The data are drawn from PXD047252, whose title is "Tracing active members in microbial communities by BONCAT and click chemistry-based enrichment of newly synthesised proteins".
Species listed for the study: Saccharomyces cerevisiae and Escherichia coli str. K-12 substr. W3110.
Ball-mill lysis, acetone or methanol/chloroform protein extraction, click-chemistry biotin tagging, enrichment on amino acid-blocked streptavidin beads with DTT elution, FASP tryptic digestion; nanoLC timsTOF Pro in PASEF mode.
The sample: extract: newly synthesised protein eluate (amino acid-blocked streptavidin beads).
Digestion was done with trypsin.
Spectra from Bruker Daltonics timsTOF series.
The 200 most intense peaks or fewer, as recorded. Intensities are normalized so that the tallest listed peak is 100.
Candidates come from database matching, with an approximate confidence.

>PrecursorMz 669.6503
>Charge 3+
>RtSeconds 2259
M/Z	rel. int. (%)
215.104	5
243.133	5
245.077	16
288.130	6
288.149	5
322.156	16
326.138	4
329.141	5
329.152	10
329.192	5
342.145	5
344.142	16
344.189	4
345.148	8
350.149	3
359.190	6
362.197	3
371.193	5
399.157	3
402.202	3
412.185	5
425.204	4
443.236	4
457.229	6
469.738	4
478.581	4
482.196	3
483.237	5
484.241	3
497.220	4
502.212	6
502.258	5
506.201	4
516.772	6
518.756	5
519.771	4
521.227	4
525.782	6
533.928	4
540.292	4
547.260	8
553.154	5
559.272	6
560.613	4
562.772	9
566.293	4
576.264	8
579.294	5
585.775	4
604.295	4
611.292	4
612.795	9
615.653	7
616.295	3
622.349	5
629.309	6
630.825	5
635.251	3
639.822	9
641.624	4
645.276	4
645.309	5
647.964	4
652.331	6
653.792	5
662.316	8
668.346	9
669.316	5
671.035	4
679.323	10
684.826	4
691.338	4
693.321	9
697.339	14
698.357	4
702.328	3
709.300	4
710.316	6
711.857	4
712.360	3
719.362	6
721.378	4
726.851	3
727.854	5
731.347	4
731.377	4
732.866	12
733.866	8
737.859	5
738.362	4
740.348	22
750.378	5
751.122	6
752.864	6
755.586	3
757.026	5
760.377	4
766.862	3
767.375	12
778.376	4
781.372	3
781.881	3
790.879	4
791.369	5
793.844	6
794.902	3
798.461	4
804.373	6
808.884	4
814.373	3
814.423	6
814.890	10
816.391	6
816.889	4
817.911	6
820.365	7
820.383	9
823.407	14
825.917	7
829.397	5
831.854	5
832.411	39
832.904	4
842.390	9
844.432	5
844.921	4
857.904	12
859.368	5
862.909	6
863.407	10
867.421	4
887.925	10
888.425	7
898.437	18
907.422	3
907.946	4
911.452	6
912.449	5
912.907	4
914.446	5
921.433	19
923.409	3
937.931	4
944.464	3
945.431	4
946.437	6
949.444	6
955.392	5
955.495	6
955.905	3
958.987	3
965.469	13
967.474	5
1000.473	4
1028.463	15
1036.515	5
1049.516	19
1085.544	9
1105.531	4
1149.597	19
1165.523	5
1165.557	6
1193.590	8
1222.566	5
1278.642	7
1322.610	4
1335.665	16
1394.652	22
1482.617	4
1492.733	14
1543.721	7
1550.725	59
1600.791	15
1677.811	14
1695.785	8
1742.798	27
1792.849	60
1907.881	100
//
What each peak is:
y16: 1907.88
y15: 1792.85
y13: 1550.73
y14²⁺: 832.41
y12²⁺: 740.35
y7: 921.43
y8: 1049.52
b3: 344.14
y14-H2O²⁺: 823.41
b14: 1492.73
y2: 329.15
y15-H2O²⁺: 887.93
y6: 820.38
b3 isotope: 345.15
y15-H2O²⁺ isotope: 888.43
b6: 629.31
b4: 457.23
b2: 215.10
b14-H2O²⁺: 737.86
b3-H2O: 326.14
b6-H2O: 611.29
b14-H2O²⁺ isotope: 738.36
y12-H2O²⁺: 731.35
y3-H2O: 497.22
b11-NH3²⁺: 585.78
b16-NH3²⁺: 912.91
y16-H2O²⁺: 945.43
y13-H2O²⁺: 766.86
Sequence: VDEIATDVDKTPHAWYF (high)
Modifications: none; Elemental formula: C93H131N21O29; Calculated mass: 2005.9422 Da; Mass error: -6.5 ppm; Matched intensity: 33%; Cleavages seen: 11 of 16; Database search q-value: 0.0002; Protein: Aspartate carbamoyltransferase catalytic subunit (pyrB, P0A788); Position in protein: 271-287; Precursor neutral mass: 2005.929 Da; Peptide ends: one end was not made by the enzyme; Residues the ladder does not order: D7-D9, P12-A14, Y16-F17